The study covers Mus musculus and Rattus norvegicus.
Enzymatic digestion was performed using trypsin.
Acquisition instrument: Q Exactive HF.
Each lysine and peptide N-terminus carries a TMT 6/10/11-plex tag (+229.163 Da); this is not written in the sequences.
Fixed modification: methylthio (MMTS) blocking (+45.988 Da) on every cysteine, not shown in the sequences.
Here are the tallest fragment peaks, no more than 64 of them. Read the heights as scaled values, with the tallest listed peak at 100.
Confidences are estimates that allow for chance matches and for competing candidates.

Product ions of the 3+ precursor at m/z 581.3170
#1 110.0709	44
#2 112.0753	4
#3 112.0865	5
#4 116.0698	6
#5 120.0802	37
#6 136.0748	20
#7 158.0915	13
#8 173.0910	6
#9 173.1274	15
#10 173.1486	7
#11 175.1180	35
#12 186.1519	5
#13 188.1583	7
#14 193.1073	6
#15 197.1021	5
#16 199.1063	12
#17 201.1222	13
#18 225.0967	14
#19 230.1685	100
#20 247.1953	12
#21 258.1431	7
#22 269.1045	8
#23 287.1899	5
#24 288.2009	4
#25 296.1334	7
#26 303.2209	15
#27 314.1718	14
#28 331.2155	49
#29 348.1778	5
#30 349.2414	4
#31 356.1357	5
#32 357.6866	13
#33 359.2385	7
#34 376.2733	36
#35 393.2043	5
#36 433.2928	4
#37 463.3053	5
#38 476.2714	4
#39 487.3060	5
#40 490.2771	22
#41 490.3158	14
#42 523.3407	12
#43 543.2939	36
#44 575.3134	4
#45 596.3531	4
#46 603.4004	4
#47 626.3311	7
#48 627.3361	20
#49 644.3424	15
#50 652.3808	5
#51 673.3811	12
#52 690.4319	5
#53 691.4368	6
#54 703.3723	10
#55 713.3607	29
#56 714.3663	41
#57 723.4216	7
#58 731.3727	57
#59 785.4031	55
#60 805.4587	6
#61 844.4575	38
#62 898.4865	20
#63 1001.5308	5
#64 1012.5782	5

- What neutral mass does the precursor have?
  1740.929 Da = 3 × (m/z − 1.00728).

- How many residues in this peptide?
  14 residues in total.

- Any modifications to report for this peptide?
  Nope.

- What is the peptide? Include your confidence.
  TPDTSLLASHMLAR
Estimated confidence: 0.99

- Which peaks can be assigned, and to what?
  110.0709 imm. H, 112.0865 imm. R-NH3, 158.0915 y1-NH3, 173.1274 SL-CO internal, 175.1180 y1, 197.1021 SH-CO internal, 201.1222 SL internal, 225.0967 SH internal, 230.1685 intact tag, 269.1045 HM internal, 296.1334 ASH internal, 303.2209 a1, 314.1718 y5²⁺, 331.2155 b1, 356.1357 SHM internal, 357.6866 y6²⁺, 359.2385 y3, 393.2043 y7²⁺, 490.2771 y4, 543.2939 b3, 575.3134 precursor-H2O³⁺, 626.3311 b4-H2O, 627.3361 y5, 644.3424 b4, 713.3607 b5-H2O, 714.3663 y6, 731.3727 b5, 785.4031 y7, 844.4575 b6, 898.4865 y8

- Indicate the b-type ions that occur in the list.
  b1, b3, b4, b5 and b6.